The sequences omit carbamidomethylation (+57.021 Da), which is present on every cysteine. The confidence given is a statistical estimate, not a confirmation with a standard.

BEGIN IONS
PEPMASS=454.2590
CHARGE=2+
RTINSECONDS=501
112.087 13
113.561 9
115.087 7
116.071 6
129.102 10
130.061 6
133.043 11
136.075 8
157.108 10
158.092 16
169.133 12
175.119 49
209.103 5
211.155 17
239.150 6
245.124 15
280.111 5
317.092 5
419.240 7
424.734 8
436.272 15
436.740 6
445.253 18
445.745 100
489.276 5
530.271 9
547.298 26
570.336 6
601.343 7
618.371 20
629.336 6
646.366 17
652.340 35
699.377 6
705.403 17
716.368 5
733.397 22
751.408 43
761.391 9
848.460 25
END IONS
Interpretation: RVYQVSR (confidence 0.99)
PTMs: none
Error: -0.1 ppm
Bond coverage: 6 of 6
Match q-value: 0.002
Protein match: Desmin (DES, P17661)
Species: Homo sapiens
Precursor neutral mass: 906.503 Da
Annotated peaks: 112.09 (imm R-NH3), 136.08 (imm Y), 157.11 (y1-H2O), 158.09 (y1-NH3), 175.12 (y1), 239.15 (b2-NH3), 245.12 (y2-NH3), 419.24 (b3), 445.25 (p-H2O++), 445.75 (p-NH3++), 489.28 (y4), 530.27 (b4-NH3), 547.30 (b4), 618.37 (a5), 629.34 (b5-NH3), 646.37 (b5), 652.34 (y5), 705.40 (a6), 716.37 (b6-NH3), 733.40 (b6), 751.41 (y6)

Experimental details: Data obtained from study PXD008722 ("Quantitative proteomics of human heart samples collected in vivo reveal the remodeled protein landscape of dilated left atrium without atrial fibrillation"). The sample material stems from Homo sapiens. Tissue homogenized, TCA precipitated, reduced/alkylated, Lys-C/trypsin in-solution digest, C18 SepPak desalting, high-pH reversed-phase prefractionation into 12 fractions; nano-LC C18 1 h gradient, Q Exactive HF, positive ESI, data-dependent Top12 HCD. The protein sample was treated with trypsin for digestion. Peptide fragmentation: HCD.